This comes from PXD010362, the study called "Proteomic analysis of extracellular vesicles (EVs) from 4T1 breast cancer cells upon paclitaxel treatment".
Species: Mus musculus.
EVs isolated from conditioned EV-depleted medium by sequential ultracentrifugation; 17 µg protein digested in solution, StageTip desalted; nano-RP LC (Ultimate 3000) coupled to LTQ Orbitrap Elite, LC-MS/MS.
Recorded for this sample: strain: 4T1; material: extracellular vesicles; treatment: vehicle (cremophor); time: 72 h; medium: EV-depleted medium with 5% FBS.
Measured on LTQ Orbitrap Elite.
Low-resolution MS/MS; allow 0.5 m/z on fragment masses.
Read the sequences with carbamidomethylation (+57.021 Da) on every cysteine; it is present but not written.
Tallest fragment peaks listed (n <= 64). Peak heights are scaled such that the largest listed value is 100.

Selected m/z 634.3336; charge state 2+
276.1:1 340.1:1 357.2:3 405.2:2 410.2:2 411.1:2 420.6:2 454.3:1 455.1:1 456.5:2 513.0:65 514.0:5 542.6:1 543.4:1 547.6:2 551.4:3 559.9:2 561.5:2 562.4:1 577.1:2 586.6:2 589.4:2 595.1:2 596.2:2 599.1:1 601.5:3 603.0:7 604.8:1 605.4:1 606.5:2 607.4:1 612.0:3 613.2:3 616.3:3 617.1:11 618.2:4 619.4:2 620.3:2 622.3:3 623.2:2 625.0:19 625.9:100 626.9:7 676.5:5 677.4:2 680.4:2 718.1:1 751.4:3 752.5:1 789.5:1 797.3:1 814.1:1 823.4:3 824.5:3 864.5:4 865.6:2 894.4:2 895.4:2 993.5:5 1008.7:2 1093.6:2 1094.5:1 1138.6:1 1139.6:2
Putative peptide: (+42.01)-Y(+79.97)ARKIEPIR, unlikely
Precursor neutral mass: 1266.653 Da
Assigned peaks:
  357.2 b2
  513.0 b3
  1093.6 b8
  894.4 y7-17
  613.2 a4
  625.0 parent-18^2
  895.4 y7-17 13C
  1094.5 b8 13C